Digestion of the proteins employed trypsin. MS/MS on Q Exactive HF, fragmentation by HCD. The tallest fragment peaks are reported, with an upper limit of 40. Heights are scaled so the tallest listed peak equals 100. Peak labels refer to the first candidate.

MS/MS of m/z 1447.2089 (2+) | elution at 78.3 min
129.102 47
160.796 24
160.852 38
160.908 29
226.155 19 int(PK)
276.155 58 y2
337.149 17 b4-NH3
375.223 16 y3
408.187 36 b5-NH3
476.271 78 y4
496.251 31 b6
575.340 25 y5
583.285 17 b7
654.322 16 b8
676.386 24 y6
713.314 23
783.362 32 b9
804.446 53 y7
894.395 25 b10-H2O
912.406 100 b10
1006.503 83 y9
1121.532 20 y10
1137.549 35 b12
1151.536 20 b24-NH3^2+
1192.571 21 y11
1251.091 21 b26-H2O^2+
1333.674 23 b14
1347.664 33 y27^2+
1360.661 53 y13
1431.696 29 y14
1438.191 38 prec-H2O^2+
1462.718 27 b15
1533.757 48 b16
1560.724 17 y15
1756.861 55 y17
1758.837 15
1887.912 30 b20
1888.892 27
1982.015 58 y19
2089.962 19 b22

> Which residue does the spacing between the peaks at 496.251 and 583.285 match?
Spacing 87.034 -> serine (S), residue mass 87.032.

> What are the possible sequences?
#1 AQGPAASAEEPKPVEAPAAN[Deamidated]SDQTVTVKE: near certain, 99%

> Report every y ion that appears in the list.
y2, y3, y4, y5, y6, y7, y9, y10, y11, y13, y14, y15, y17, y19 and y27.

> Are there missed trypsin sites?
1 skipped, after K28.

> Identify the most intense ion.
m/z: 912.406 | Ion: b10 | Description: the first 10 residues (AQGPAASAEE), charge 1+

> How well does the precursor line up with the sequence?
The error is +1.5 ppm relative to the theoretical m/z of 1447.2067.